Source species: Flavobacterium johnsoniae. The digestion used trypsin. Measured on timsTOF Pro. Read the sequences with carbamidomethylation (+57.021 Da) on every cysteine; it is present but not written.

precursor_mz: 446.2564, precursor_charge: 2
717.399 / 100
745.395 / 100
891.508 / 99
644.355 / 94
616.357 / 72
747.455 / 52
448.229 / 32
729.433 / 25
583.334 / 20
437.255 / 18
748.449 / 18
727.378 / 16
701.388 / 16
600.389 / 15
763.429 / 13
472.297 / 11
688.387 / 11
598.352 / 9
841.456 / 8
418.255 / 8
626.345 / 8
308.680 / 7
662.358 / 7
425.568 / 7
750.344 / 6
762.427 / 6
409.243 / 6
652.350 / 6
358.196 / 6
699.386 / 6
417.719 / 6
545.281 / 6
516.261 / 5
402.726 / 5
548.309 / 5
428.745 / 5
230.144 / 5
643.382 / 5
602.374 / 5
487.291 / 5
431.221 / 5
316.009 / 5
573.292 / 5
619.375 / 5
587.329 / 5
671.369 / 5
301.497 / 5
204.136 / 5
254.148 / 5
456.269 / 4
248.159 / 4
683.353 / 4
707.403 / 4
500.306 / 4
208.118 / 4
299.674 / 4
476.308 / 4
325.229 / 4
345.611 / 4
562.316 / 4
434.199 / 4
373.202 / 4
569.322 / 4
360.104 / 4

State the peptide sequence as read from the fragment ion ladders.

Precursor at m/z 446.2564 and 2+, hence neutral mass 890.498 Da.

y ions read from the C-terminal end; the starting point is water plus a proton (19.018):
y2 248.159: +229.141 = maybe K + T; order not shown
y? 600.389: +352.230 = unidentified residues
y? 747.455: +147.066 = F
Last y ion to whole peptide (MH+): 144.05 = maybe G + S; order not shown

b ladder, starting at 1.007 for a proton, read from the N-terminus:
b? 448.229: +447.222 = unidentified residues
b? 545.281: +97.052 = P
b? 644.355: +99.074 = V
b? 745.395: +101.040 = T
MH+ - H2O - last b ion: 128.10 = K

Given the precursor mass, the b ion at 448.229 and the y ion at 600.389 break bonds that are 156.11 apart: R

What the steps support is <gap 144.05>FRPVTK; they leave the rest open.

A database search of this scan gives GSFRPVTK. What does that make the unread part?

144.05 Da is GS, whose residues add up to 144.053.
Calculated mass 890.497 Da; observed 890.498 Da.

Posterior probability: 98%
Fragment matches: 717.399: a7, 745.395: b7, 891.508: parent, 644.355: b6, 616.357: a6, 747.455: y6, 448.229: b4, 729.433: y6-H2O, 437.255: parent-H2O²⁺, 727.378: b7-H2O, 600.389: y5, 626.345: b6-H2O, 545.281: b5, 248.159: y2, 373.202: b7²⁺